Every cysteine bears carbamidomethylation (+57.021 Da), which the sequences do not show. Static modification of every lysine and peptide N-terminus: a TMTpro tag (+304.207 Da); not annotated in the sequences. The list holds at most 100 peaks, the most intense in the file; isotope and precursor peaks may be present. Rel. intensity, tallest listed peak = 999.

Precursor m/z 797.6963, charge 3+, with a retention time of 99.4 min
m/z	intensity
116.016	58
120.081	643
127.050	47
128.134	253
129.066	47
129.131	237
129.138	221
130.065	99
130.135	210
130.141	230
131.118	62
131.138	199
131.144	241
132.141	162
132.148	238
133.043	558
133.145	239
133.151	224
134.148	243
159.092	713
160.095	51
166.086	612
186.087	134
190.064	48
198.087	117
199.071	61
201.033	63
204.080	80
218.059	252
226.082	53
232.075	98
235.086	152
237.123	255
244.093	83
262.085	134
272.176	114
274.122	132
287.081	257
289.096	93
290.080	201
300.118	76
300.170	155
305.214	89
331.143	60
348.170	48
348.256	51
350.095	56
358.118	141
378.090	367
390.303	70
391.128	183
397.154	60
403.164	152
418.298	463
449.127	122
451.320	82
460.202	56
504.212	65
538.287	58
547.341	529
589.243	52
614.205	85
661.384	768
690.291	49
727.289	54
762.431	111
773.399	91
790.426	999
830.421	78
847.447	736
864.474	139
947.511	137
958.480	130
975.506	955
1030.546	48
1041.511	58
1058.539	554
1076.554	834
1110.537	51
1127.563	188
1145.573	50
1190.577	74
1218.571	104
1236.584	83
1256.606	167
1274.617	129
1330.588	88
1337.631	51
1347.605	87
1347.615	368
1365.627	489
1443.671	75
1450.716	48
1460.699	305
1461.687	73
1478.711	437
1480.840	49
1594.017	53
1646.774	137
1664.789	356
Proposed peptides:
1. LENEGQTCELWLCGCAF - 99%
Formula: C96[13C]7H156N24[15N]2O33S3
Monoisotopic mass: 2390.0666 Da
Error: +0.2 ppm
Explained intensity: 86%
From protein: Ganglioside-induced differentiation-associated protein 1-like 1 (Gdap1l1, B4F774)
Organism: Rattus norvegicus
Termini: one end was not made by the enzyme
Explained peaks: 120.081 is immonium F; 128.134 is reporter ion; 129.131 is reporter ion; 129.138 is reporter ion; 130.135 is reporter ion; 130.141 is reporter ion; 131.138 is reporter ion; 131.144 is reporter ion; 132.141 is reporter ion; 132.148 is reporter ion; 133.043 is immonium C(cam); 133.145 is reporter ion; 133.151 is reporter ion; 134.148 is reporter ion; 159.092 is immonium W; 160.095 is immonium W isotope; 166.086 is y1; 186.087 is GQ internal; 190.064 is CG-CO internal; 204.080 is CA-CO internal; 218.059 is CG internal; 226.082 is EN-H2O internal; 232.075 is CA internal; 237.123 is y2; 244.093 is EN internal; 262.085 is TC internal; 272.176 is LW-CO internal; 274.122 is LC internal; 289.096 is GCA internal; 290.080 is CE internal; 300.170 is LW internal; 305.214 is cleaved tag; 331.143 is LCG internal; 378.090 is CGC internal; 390.303 is a1; 391.128 is TCE internal; 397.154 is y3; 403.164 is CEL internal; 418.298 is b1; 449.127 is CGCA internal; 460.202 is WLC internal; 504.212 is TCEL internal; 547.341 is b2; 589.243 is CELW internal; 614.205 is y5; 661.384 is b3; 727.289 is y6; 762.431 is a4; 773.399 is b4-NH3; 790.426 is b4; 830.421 is b5-NH3; 847.447 is b5; 947.511 is a6; 958.480 is b6-NH3; 975.506 is b6; 1058.539 is b7-H2O; 1076.554 is b7; 1218.571 is b8-H2O; 1236.584 is b8; 1337.631 is a9; 1347.615 is b9-H2O; 1365.627 is b9; 1450.716 is a10; 1460.699 is b10-H2O; 1478.711 is b10; 1646.774 is b11-H2O; 1664.789 is b11

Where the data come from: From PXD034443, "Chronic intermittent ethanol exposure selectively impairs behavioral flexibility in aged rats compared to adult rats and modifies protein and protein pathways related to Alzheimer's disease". Sample organism: Rattus norvegicus. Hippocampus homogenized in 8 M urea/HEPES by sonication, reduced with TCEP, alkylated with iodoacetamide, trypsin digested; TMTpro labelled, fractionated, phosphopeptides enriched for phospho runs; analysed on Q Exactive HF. The sample: material: hippocampus; time: aged (70 weeks old at start); tmt mix: ethanol gavage and water gavage rats; fraction: 18. The enzyme used for digestion was trypsin. MS instrument: Q Exactive HF.